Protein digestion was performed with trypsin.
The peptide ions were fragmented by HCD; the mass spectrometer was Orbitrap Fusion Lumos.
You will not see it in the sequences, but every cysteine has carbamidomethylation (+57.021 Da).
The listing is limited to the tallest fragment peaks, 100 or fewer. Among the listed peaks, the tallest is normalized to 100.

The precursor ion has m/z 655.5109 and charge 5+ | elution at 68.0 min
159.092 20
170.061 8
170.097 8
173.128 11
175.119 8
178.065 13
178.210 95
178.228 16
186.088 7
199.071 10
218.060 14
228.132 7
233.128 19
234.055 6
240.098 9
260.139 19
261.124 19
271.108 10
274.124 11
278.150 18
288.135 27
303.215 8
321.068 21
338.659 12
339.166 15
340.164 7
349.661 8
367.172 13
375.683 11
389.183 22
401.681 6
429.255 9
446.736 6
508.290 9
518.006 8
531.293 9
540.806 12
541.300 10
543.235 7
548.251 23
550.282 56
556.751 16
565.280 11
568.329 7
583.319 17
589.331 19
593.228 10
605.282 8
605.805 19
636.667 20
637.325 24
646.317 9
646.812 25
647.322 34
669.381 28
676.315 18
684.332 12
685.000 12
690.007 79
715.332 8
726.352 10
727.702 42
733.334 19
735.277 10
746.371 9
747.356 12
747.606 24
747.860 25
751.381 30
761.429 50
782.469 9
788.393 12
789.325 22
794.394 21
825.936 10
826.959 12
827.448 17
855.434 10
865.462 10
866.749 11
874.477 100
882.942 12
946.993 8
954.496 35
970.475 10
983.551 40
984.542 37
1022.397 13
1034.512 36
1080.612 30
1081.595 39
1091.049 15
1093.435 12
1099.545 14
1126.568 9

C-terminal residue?
It is lysine (K).

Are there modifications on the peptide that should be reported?
None.

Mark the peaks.
159.09 Imm-W; 260.14 a2; 288.14 b2; 303.22 y2; 367.17 b3-H2O; 389.18 internal PYQ; 541.30 internal PKLDS; 548.25 b4; 568.33 y4; 583.32 y15+++; 636.67 y16+++; 669.38 y5; 676.32 b5; 690.01 y17+++; 715.33 b6-H2O; 727.70 y18+++; 733.33 b6; 735.28 internal PYQGCE; 751.38 y19+++; 761.43 y13++; 782.47 y6; 794.39 y20+++; 865.46 y15-H2O++; 866.75 y22+++; 874.48 y15++; 954.50 y16++; 1022.40 b8; 1034.51 y17++; 1091.05 y18++; 1093.44 b9; 1126.57 y19++

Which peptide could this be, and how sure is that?
WTPYQGCEALCCPEPKLDSAQITQHRK - 99%
Probable second peptide in the scan: EQVQSCGPPPELLNGNVK/3 at m/z 655.99, with 531.29 y5; 789.33 b7; 983.55 y9; 1080.61 y10